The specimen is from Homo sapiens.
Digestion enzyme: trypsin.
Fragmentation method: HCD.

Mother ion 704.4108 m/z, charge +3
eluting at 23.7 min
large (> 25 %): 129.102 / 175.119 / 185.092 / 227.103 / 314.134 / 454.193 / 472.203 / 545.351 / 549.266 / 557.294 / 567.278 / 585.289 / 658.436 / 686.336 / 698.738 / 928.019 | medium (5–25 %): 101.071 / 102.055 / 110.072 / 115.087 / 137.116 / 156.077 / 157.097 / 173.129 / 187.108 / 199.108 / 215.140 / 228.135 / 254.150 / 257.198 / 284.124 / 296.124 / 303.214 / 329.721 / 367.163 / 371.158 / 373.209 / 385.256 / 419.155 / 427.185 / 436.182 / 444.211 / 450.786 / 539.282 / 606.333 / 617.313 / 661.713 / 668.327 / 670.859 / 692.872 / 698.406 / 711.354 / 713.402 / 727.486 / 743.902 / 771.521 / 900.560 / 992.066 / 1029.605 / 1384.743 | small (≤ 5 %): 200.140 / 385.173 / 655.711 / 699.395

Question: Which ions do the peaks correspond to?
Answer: y1 +R at 175.119, y2 +K at 303.214, y4 +NK at 545.351, y5 +L at 658.436, y5++ at 329.721, y6 +I at 771.521, y7 +E at 900.560, y7++ at 450.786, y8 +E at 1029.605, y11 +PEE at 1384.743, y11++ at 692.872, y16++ at 928.019, y17++ +K at 992.066, y17+++ at 661.713, b2 +KK at 257.198, b2++ at 129.102, b4 +GA at 385.256, b7 +KLT at 727.486, b11++ at 606.333, b12++ +E at 670.859, parent-H2O+++ at 698.406, parent-NH3+++ at 698.738, E immonium at 102.055

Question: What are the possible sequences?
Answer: {"KKGAKLTPEEEEILNKKR": "99%"}